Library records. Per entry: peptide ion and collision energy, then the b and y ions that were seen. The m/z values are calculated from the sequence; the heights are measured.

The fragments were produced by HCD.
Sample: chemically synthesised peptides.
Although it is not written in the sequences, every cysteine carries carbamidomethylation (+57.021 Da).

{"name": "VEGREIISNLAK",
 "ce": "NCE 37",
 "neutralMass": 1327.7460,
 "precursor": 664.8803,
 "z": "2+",
 "mz": [147.113, 218.150, 229.118, 286.140, 331.234, 342.687, 399.229, 442.241, 442.745, 445.277, 499.767, 532.309, 550.825, 556.309, 571.283, 615.346, 645.393, 684.367, 758.477, 797.452, 884.484, 887.520, 998.527, 1100.642, 1111.611, 1182.648],
 "i": [43, 43, 8, 1, 9, 3, 3, 7, 3, 3, 5, 7, 9, 4, 10, 2, 4, 26, 1, 20, 21, 2, 100, 2, 15, 11],
 "label": ["y1", "y2", "b2", "b3", "y3", "b6++", "b7++", "b4", "b8++", "y4", "b9++", "y5", "y10++", "b10++", "b5", "y11++", "y6", "b6", "y7", "b7", "b8", "y8", "b9", "y10", "b10", "b11"]}

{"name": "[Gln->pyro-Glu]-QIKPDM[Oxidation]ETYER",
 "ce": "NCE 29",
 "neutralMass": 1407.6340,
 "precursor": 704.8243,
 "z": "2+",
 "mz": [175.119, 225.123, 304.162, 353.218, 450.271, 467.225, 528.719, 565.298, 568.273, 592.766, 697.315, 712.333, 841.376, 844.351, 942.424, 959.378, 1056.430, 1105.487, 1234.530],
 "i": [12, 1, 4, 8, 5, 6, 32, 15, 11, 31, 12, 1, 2, 14, 2, 7, 100, 1, 3],
 "label": ["y1", "b2", "y2", "b3", "b4", "y3", "y8++", "b5", "y4", "y9++", "y5", "b6", "b7", "y6", "b8", "y7", "y8", "b9", "b10"]}

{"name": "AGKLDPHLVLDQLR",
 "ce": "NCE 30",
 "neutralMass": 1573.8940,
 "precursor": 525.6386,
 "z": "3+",
 "mz": [129.066, 175.119, 257.161, 288.203, 360.195, 370.245, 416.262, 416.737, 466.272, 485.272, 497.296, 531.289, 545.822, 582.325, 603.336, 644.373, 659.878, 719.383, 723.925, 743.441, 752.436, 856.525, 993.584, 1090.637],
 "i": [2, 4, 4, 1, 16, 6, 7, 8, 3, 71, 23, 9, 100, 3, 2, 24, 6, 6, 3, 37, 3, 38, 3, 2],
 "label": ["b2", "y1", "b3", "y2", "b7++", "b4", "y3", "b8++", "b9++", "b5", "y8++", "y4", "y9++", "b6", "y10++", "y5", "y11++", "b7", "y12++", "y6", "y13++", "y7", "y8", "y9"]}

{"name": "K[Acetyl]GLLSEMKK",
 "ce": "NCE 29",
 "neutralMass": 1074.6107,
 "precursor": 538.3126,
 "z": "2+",
 "mz": [147.113, 228.134, 275.208, 341.218, 406.248, 454.302, 535.291, 622.323, 735.407, 801.417, 848.491, 905.512, 929.512],
 "i": [40, 63, 20, 100, 21, 17, 12, 72, 71, 8, 55, 72, 14],
 "label": ["y1", "b2", "y2", "b3", "y3", "b4", "y4", "y5", "y6", "b7", "y7", "y8", "b8"]}

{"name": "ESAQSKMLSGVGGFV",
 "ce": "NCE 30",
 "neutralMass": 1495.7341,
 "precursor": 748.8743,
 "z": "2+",
 "mz": [118.086, 265.155, 322.176, 379.198, 478.266, 481.734, 510.245, 535.287, 559.779, 588.290, 616.801, 622.320, 762.345, 875.429, 962.461, 1019.483, 1118.551, 1175.573, 1232.594],
 "i": [8, 100, 12, 28, 9, 8, 20, 12, 12, 17, 27, 22, 20, 37, 25, 36, 47, 10, 44],
 "label": ["y1", "y2", "y3", "y4", "y5", "b9++", "b10++", "y6", "b11++", "b12++", "b13++", "y7", "b7", "b8", "b9", "b10", "b11", "b12", "b13"]}

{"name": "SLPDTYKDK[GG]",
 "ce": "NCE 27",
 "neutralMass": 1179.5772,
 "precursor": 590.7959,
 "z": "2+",
 "mz": [201.123, 261.156, 376.183, 490.738, 504.278, 667.341, 768.389, 883.416, 980.468],
 "i": [6, 1, 1, 100, 2, 3, 8, 6, 20],
 "label": ["b2", "y1", "y2", "y7++", "y3", "y4", "y5", "y6", "y7"]}

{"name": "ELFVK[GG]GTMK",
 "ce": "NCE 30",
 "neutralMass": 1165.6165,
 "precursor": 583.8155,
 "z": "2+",
 "mz": [147.113, 243.134, 278.153, 389.218, 390.202, 436.222, 462.752, 489.271, 678.360, 731.409, 777.429, 924.497],
 "i": [38, 36, 7, 7, 18, 57, 36, 6, 100, 20, 56, 89],
 "label": ["y1", "b2", "y2", "y6++", "b3", "y4", "y7++", "b4", "y5", "b5", "y6", "y7"]}

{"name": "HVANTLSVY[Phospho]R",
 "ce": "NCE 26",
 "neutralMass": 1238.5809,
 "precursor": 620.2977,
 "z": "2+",
 "mz": [175.119, 237.135, 308.172, 418.149, 422.215, 517.217, 523.262, 551.768, 604.249, 636.346, 717.333, 723.378, 818.381, 822.447, 932.424, 1003.461, 1065.476, 1102.529],
 "i": [3, 73, 7, 3, 4, 2, 3, 2, 13, 5, 9, 2, 8, 1, 15, 100, 1, 16],
 "label": ["y1", "b2", "b3", "y2", "b4", "y3", "b5", "y9++", "y4", "b6", "y5", "b7", "y6", "b8", "y7", "y8", "b9", "y9"]}

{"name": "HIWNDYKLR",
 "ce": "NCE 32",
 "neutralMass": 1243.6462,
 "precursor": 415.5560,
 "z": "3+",
 "mz": [175.119, 208.653, 219.118, 251.150, 276.140, 288.203, 290.184, 347.698, 404.719, 416.298, 437.230, 497.759, 551.273, 554.301, 579.361, 666.299, 694.388, 808.431, 829.363, 994.510],
 "i": [48, 4, 4, 74, 3, 92, 42, 3, 4, 100, 10, 10, 14, 3, 35, 24, 19, 30, 2, 7],
 "label": ["y1", "y3++", "b3++", "b2", "b4++", "y2", "y4++", "y5++", "y6++", "y3", "b3", "y7++", "b4", "y8++", "y4", "b5", "y5", "y6", "b6", "y7"]}

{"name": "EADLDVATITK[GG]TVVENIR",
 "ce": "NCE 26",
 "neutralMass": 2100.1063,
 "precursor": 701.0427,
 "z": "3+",
 "mz": [175.119, 201.087, 288.203, 315.682, 316.114, 365.216, 402.246, 415.740, 429.198, 531.289, 536.809, 544.225, 587.333, 630.357, 643.293, 643.875, 694.399, 714.330, 729.425, 729.917, 779.452, 815.378, 830.473, 836.965, 893.507, 951.021, 986.539, 1029.510, 1072.611, 1173.659, 1286.743, 1387.790],
 "i": [5, 9, 3, 3, 13, 1, 9, 1, 4, 29, 15, 6, 27, 100, 6, 12, 24, 3, 25, 56, 34, 3, 33, 56, 13, 24, 4, 1, 5, 11, 2, 2],
 "label": ["y1", "b2", "y2", "y5++", "b3", "y6++", "y3", "y7++", "b4", "y4", "y8++", "b5", "y9++", "y5", "b6", "y10++", "y11++", "b7", "y6", "y12++", "y13++", "b8", "y7", "y14++", "y15++", "y16++", "y17++", "b10", "y8", "y9", "y10", "y11"]}